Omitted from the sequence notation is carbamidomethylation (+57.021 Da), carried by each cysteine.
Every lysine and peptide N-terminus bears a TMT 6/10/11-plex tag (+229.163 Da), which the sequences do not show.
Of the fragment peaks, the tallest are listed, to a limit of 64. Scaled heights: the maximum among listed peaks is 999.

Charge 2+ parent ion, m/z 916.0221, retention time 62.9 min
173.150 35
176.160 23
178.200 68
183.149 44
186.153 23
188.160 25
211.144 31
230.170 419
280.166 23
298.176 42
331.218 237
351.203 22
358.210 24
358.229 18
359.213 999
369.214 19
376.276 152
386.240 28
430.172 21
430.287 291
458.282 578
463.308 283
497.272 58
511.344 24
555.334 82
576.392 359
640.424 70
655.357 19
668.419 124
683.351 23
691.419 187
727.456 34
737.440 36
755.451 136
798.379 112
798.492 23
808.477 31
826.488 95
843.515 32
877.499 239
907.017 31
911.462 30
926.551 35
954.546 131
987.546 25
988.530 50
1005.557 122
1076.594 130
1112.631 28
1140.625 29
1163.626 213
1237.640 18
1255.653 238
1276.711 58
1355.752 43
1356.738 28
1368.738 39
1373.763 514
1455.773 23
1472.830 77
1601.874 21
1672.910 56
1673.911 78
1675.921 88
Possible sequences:
1) EVPLSAQWDISK, probability 99%
Mods: only the fixed ones
Chemical formula: C78[13C]8H137N17[15N]2O24
Theoretical neutral mass: 1830.0293 Da
Precursor error: +0.2 ppm
Intensity explained: 90%
Bond coverage: 11 of 11
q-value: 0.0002
Protein match: Acetyl-coenzyme A thioesterase (Acot12, Q9DBK0)
Neutral mass: 1830.030 Da
Peak annotations: [(183.149, "internal-PL-CO"), (211.144, "internal-PL"), (230.170, "tag ion"), (280.166, "internal-PLS-H2O"), (298.176, "internal-PLS"), (331.218, "a1"), (359.213, "b1"), (369.214, "internal-PLSA"), (376.276, "y1"), (430.172, "internal-QWD"), (430.287, "a2"), (458.282, "b2"), (463.308, "y2"), (497.272, "internal-PLSAQ"), (555.334, "b3"), (576.392, "y3"), (640.424, "a4"), (668.419, "b4"), (683.351, "internal-PLSAQW"), (691.419, "y4"), (727.456, "a5"), (737.440, "b5-H2O"), (755.451, "b5"), (798.492, "a6"), (808.477, "b6-H2O"), (826.488, "b6"), (877.499, "y5"), (907.017, "parent-H2O++"), (926.551, "a7"), (954.546, "b7"), (987.546, "y6-H2O"), (988.530, "y6-NH3"), (1005.557, "y6"), (1076.594, "y7"), (1112.631, "a8"), (1140.625, "b8"), (1163.626, "y8"), (1237.640, "b9-H2O"), (1255.653, "b9"), (1276.711, "y9"), (1355.752, "y10-H2O"), (1356.738, "y10-NH3"), (1368.738, "b10"), (1373.763, "y10"), (1455.773, "b11"), (1472.830, "y11")]

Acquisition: Sample origin: Mus musculus. Sample conditions: run type: fraction series; material: liver; genotype: Hlcs floxed; time: 24 h fasted; tmt mix: eGFP-injected control and iCre-injected Hlcs liver knockout; fraction: 5. Protein digestion was performed with trypsin. Acquired on Orbitrap Fusion Lumos with HCD.